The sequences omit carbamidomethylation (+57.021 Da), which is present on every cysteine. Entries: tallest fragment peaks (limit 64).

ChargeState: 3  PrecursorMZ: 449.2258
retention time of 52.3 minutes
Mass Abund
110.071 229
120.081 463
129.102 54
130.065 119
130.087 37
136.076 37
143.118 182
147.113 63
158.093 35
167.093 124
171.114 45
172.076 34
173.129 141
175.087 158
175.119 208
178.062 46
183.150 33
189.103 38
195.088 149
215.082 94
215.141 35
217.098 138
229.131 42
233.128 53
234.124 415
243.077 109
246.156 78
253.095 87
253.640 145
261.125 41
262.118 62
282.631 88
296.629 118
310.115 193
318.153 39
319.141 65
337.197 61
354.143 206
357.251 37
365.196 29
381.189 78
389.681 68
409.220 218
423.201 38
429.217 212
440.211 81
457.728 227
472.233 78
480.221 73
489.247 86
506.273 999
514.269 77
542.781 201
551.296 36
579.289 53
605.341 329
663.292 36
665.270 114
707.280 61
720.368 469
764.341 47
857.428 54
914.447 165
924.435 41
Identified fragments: 110.071 = immonium H, 120.081 = immonium F, 136.076 = immonium Y, 143.118 = int(GI-CO), 158.093 = y1-NH3, 167.093 = int(GH-CO), 171.114 = int(GI), 175.119 = y1, 195.088 = int(GH), 229.131 = y2-NH3, 233.128 = int(PY-CO), 234.124 = a2, 246.156 = y2, 253.095 = int(HD), 253.640 = y4 2+, 261.125 = int(PY), 262.118 = b2, 310.115 = int(GHD), 319.141 = b3, 365.196 = int(GIGH), 409.220 = y3, 423.201 = int(IGHD), 429.217 = y7 2+, 457.728 = y8 2+, 489.247 = b5, 506.273 = y4, 514.269 = y9 2+, 542.781 = y10 2+, 605.341 = y5, 720.368 = y6, 857.428 = y7, 914.447 = y8
Ranking:
  NFGIGHDVPYAR: 99%
Matched intensity: 70% | Bond coverage: 10 of 11 | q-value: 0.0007 | Neutral mass: 1344.656 Da | Order not fixed by the main ion series: N1-F2

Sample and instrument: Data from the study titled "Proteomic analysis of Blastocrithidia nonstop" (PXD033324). Recorded for this sample: organism: Blastocrithidia nonstop; strain: p57; material: cells; extract: tryptic peptides (FASP). Protease used: trypsin. The instrument in this experiment was LTQ Orbitrap Elite; ions were fragmented by HCD.